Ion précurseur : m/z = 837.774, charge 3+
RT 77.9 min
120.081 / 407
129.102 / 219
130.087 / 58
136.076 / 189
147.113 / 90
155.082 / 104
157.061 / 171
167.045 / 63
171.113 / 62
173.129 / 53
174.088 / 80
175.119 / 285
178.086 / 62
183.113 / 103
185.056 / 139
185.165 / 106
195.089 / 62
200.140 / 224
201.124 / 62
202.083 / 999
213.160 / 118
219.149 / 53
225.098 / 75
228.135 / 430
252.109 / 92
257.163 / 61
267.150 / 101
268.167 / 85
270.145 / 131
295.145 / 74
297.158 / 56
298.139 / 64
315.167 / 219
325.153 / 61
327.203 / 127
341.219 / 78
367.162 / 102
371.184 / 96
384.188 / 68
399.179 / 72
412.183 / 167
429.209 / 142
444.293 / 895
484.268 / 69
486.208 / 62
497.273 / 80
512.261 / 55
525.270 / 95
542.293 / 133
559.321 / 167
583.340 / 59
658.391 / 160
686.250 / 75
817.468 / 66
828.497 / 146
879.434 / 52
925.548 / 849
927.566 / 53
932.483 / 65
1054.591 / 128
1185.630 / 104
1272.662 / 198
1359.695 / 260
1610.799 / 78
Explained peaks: 175.119 is y1 +R; 444.293 is y4 +GLV; 559.321 is y5 +D; 658.391 is y6 +V; 828.497 is y8 +GL; 925.548 is y9 +P; 1054.591 is y10 +E; 1185.630 is y11 +M; 1272.662 is y12 +S; 1359.695 is y13 +S; 1610.799 is y16 +GGH; 879.434 is y17^2 +F; 202.083 is b2 +SN; 315.167 is b3 +L; 429.209 is b4 +N; 542.293 is b5 +I; 257.163 is y2-NH3; 185.056 is b2-NH3; 297.158 is b3-H2O; 298.139 is b3-NH3; 412.183 is b4-NH3; 525.270 is b5-NH3; 174.088 is a2; 155.082 is internal-PG; 171.113 is internal-GL; 185.165 is internal-IV-CO; 195.089 is internal-GH; 200.140 is internal-NL-CO; 213.160 is internal-IV; 225.098 is internal-HS; 228.135 is internal-NL; 252.109 is internal-GGH; 268.167 is internal-PGL; 327.203 is internal-NIV; 341.219 is internal-LNI; 399.179 is internal-FGGH; 120.081 is imm. F
Candidates: {"SNLNIVLFGGHSSMEPGLVDGLVR": "99%"}
Modifications: none | Formula: C110H179N31O34S | Share of listed intensity explained: 76% | Bonds covered: 16 of 23 | Protein's organism: Treponema denticola | Neutral mass: 2510.300 Da | Stretches of unproven order: S1-N2, V6-L7, G9-H11, G17-L18, G21-V23

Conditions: Species: Treponema denticola ATCC 35405. Sample conditions: strain: ATCC 35405. The protease here was trypsin. Instrument: Q Exactive (fragmentation by HCD).